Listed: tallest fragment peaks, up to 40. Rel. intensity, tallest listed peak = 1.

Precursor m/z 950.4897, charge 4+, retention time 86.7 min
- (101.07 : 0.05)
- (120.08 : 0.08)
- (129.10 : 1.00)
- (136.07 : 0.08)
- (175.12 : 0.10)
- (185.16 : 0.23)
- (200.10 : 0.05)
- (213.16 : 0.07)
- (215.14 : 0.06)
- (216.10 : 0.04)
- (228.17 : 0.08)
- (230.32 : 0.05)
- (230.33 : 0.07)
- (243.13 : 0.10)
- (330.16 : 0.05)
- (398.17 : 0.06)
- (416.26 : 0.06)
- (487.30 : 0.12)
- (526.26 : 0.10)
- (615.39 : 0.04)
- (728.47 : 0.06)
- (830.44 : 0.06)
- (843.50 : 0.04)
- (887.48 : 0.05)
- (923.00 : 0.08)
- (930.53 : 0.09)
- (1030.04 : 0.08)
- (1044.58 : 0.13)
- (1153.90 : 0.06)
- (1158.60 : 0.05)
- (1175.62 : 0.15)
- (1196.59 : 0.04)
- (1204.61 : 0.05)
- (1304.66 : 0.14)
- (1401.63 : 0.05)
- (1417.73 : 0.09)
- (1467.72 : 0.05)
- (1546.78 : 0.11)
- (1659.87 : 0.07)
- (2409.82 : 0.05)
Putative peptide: IVKPNGEKPDEFESGISQALLELEMNSDLKAQLR [probable, 90%]
Mods: none | Calculated monoisotopic mass: 3797.9510 Da | Error: -5.6 ppm | Precursor neutral mass: 3797.930 Da | Order not fixed by the main ion series: I1-V2, K3-E13, S14-I16, S17-L20, Q32-L33
Matched peaks: 175.12 [y1], 416.26 [y3], 487.30 [y4], 615.39 [y5], 728.47 [y6], 843.50 [y7], 930.53 [y8], 1044.58 [y9], 1175.62 [y10], 1304.66 [y11], 1417.73 [y12], 1546.78 [y13], 1659.87 [y14], 830.44 [y14++], 1030.04 [y18++], 1158.60 [y21++], 213.16 [b2], 185.16 [a2], 200.10 [internal QA], 215.14 [internal LE-CO], 216.10 [internal SQ], 228.17 [internal VK], 243.13 [internal LE], 398.17 [internal PNGE], 526.26 [internal PNGEK], 101.07 [Imm-Q], 120.08 [Imm-F]

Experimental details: Species of origin: Homo sapiens. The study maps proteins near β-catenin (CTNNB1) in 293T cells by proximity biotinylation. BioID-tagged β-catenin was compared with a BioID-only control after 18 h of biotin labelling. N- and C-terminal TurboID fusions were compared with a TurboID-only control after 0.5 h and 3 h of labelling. Experimental condition: strain: HEK293T; material: cells, streptavidin pull-down of biotinylated proteins; treatment: biotin; dose: 500 µM biotin; time: 3 h biotin labelling; medium: DMEM with 10% fetal bovine serum. Protein cleavage by trypsin. These are HCD spectra acquired on LTQ Orbitrap Velos.